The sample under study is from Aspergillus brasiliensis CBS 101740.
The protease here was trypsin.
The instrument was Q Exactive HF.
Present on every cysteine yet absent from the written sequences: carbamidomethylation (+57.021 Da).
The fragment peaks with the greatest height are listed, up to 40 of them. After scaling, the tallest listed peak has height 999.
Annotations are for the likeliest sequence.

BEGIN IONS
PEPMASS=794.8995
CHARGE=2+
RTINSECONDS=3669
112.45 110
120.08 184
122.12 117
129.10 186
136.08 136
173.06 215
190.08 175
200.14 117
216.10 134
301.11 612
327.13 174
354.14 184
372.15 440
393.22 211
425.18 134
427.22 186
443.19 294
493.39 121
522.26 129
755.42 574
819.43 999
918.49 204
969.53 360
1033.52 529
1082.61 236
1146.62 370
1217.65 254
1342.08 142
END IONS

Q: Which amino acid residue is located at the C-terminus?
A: K, lysine.

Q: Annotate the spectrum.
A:
y1-H2O: 129.10
b2: 173.06
b3: 301.11
b4-H2O: 354.14
b4: 372.15
y3: 393.22
b5-H2O: 425.18
int PSLE: 427.22
b5: 443.19
y4: 522.26
y7: 819.43
y8: 918.49
y9-CH4SO: 969.53
y9: 1033.52
y10-CH4SO: 1082.61
y10: 1146.62
y11: 1217.65

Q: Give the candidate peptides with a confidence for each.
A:
1. DGQAAIDVPSLEM(ox)VK | high, 99%

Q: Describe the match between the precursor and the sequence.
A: The deviation from the calculated m/z of 794.8980 is +1.9 ppm.

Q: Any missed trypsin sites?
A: No missed cleavages.

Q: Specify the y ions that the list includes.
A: y3, y4, y7, y8, y9, y10 and y11.